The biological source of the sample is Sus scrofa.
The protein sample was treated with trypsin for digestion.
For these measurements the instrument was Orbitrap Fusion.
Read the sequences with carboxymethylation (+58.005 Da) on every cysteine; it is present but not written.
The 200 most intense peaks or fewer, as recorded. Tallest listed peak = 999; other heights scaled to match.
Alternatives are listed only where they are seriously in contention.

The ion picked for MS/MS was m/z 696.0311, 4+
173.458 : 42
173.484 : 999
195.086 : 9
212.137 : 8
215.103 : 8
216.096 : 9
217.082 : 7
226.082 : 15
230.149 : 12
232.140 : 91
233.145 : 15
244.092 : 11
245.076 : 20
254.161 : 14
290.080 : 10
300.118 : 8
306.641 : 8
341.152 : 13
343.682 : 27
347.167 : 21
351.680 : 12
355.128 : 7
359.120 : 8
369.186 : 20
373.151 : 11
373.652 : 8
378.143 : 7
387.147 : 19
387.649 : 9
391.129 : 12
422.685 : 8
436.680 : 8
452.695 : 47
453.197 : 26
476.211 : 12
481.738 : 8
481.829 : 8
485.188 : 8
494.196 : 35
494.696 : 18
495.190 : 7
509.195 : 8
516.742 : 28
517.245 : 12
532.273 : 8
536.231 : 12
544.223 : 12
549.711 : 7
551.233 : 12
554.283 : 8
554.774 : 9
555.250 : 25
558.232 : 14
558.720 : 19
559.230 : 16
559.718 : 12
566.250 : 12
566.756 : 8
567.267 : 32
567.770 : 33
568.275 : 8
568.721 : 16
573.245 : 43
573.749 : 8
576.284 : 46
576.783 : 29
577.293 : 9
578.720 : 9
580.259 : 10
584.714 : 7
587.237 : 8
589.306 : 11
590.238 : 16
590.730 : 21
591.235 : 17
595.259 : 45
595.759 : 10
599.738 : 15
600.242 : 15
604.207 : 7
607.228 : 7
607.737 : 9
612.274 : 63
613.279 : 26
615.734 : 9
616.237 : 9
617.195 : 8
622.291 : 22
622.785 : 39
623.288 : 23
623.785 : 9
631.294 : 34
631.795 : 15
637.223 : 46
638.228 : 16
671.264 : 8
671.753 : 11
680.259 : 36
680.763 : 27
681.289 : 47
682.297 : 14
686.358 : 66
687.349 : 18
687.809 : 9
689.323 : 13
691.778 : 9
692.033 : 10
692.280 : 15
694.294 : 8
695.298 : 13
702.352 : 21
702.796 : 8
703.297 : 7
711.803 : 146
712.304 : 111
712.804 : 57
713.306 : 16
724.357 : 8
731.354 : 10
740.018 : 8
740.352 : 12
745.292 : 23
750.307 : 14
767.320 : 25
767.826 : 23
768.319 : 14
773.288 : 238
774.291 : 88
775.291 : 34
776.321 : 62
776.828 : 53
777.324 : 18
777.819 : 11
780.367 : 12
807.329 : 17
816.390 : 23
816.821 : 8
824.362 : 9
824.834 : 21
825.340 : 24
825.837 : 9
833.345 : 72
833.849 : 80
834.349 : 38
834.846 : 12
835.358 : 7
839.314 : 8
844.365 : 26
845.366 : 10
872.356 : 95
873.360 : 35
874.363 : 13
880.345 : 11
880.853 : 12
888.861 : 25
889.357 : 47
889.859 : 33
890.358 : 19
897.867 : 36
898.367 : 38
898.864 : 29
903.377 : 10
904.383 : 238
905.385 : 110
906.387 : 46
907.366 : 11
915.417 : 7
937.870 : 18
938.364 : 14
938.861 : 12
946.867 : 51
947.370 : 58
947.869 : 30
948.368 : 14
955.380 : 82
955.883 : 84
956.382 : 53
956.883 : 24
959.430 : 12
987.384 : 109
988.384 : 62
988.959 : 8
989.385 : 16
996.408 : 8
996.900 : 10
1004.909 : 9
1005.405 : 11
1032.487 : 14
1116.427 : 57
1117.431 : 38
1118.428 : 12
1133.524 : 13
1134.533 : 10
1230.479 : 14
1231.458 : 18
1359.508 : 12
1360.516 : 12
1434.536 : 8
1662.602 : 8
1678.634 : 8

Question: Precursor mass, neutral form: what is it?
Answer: The expression (m/z − 1.00728) × 4 evaluates to 2780.095 Da.

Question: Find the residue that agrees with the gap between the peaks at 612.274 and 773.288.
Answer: That is a gap of 161.014, so it matches cysteine (C) with carboxymethylation (residue mass 161.015).

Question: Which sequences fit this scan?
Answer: {"RPDGEGCVDENECQTKPGICEN(deam)GR": "99%"}

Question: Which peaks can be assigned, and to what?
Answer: 212.137 [int(TK-H2O)], 215.103 [int(VD)], 216.096 [int(EN-CO)], 217.082 [int(DE-CO)], 226.082 [int(EN-H2O)], 230.149 [int(TK)], 232.140 [y2+], 233.145 [y2+ isotope], 244.092 [int(EN)], 245.076 [int(DE)], 254.161 [b2+], 290.080 [int(CQ)], 306.641 [b6++], 347.167 [y3+], 359.120 [int(DEN)], 369.186 [b3+], 378.143 [b7-H2O++], 387.147 [b7++], 387.649 [b7++ isotope], 391.129 [int(CQT)], 436.680 [b8++], 452.695 [y8++], 453.197 [y8++ isotope], 476.211 [y4+], 485.188 [b9-H2O++], 494.196 [b9++], 494.696 [b9++ isotope], 516.742 [y9++], 517.245 [y9++ isotope], 549.711 [b10-H2O++], 555.250 [b5+], 558.720 [b10++], 567.267 [y10++], 567.770 [y10++ isotope], 568.275 [y10++ 2nd isotope], 607.228 [b11-NH3++], 612.274 [b6+], 613.279 [b6+ isotope], 615.734 [b11++], 616.237 [b11++ isotope], 622.291 [y11-H2O++], 622.785 [y11-NH3++], 623.288 [y11-NH3++ isotope], 623.785 [y11-NH3++ 2nd isotope], 631.294 [y11++], 631.795 [y11++ isotope], 637.223 [y5+], 638.228 [y5+ isotope], 680.259 [b12++], 680.763 [b12++ isotope], 691.778 [p-NH3++++], 692.033 [p-NH3++++ isotope], 692.280 [p-NH3++++ 2nd isotope], 702.796 [y12-H2O++], 703.297 [y12-H2O++ isotope], 711.803 [y12++], 712.304 [y12++ isotope], 712.804 [y12++ 2nd isotope], 713.306 [y12++ 3rd isotope], 745.292 [a7+], 750.307 [y6+], 767.320 [y13-H2O++], 767.826 [y13-H2O++ isotope], 773.288 [b7+], 774.291 [b7+ isotope], 775.291 [b7+ 2nd isotope], 776.321 [y13++], 776.828 [y13++ isotope], 777.324 [y13++ 2nd isotope], 777.819 [y13++ 3rd isotope], 807.329 [y7+], 824.834 [y14-NH3++], 825.340 [y14-NH3++ isotope], 825.837 [y14-NH3++ 2nd isotope], 833.345 [y14++], 833.849 [y14++ isotope], 834.349 [y14++ 2nd isotope], 834.846 [y14++ 3rd isotope], 844.365 [a8+], 845.366 [a8+ isotope], 872.356 [b8+], 873.360 [b8+ isotope], 874.363 [b8+ 2nd isotope], 888.861 [y15-H2O++], 889.357 [y15-NH3++], 889.859 [y15-NH3++ isotope], 890.358 [y15-NH3++ 2nd isotope], 897.867 [y15++], 898.367 [y15++ isotope], 898.864 [y15++ 2nd isotope], 904.383 [y8+], 905.385 [y8+ isotope], 906.387 [y8+ 2nd isotope], 946.867 [y16-NH3++], 947.370 [y16-NH3++ isotope], 947.869 [y16-NH3++ 2nd isotope], 948.368 [y16-NH3++ 3rd isotope], 955.380 [y16++], 955.883 [y16++ isotope], 956.382 [y16++ 2nd isotope], 956.883 [y16++ 3rd isotope], 987.384 [b9+], 988.384 [b9+ isotope], 989.385 [b9+ 2nd isotope], 996.408 [y17-NH3++], 1004.909 [y17++], 1005.405 [y17++ isotope], 1032.487 [y9+], 1116.427 [b10+], 1117.431 [b10+ isotope], 1118.428 [b10+ 2nd isotope], 1133.524 [y10+], 1134.533 [y10+ isotope], 1230.479 [b11+], 1359.508 [b12+], 1360.516 [b12+ isotope]

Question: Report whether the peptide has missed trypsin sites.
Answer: No.

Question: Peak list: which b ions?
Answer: b2, b3, b5, b6, b7, b8, b9, b10, b11 and b12.

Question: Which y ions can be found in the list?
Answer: y2, y3, y4, y5, y6, y7, y8, y9, y10, y11, y12, y13, y14, y15, y16 and y17.